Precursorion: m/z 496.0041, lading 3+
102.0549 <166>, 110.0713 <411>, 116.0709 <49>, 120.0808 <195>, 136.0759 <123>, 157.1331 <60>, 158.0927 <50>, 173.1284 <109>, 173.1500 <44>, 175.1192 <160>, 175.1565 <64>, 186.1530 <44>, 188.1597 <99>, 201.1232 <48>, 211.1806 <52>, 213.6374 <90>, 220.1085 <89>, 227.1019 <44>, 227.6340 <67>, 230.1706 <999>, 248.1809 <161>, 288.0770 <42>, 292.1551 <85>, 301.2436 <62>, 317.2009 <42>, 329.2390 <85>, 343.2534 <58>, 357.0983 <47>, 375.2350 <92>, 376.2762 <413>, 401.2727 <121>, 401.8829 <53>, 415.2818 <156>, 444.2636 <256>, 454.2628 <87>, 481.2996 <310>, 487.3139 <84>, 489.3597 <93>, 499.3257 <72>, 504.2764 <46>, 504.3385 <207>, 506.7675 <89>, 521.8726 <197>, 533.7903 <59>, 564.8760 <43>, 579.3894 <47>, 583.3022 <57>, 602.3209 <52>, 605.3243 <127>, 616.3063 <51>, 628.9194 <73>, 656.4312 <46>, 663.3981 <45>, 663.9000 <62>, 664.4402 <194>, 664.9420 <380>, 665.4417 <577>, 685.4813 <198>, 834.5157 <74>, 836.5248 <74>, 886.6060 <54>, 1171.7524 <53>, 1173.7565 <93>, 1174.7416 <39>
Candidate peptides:
1. (+229.16)-VDK(+229.16)PVLK(+229.16) | 99%
Theoretical neutral mass: 1484.9899 Da | Precursor error: +0.4 ppm | Backbone bonds with an ion: 5 of 6 | Residues the ladder does not order: P4-V5
Explained peaks:
230.1706: cleaved tag
301.2436: a1
329.2390: b1
376.2762: y1
444.2636: b2
489.3597: y2
499.3257: b5++
521.8726: y5++
579.3894: y6++
685.4813: y4

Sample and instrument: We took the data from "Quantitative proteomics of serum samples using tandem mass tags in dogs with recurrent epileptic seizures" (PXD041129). This sample is of Canis lupus origin. Serum proteins reduced, alkylated, acetone precipitated, trypsin digested, TMT six-plex labeled, combined with internal standard pool; nanoLC C18 120 min gradient, Q Exactive Plus DDA Top8. Sample details: material: serum. The peptides result from digestion with trypsin.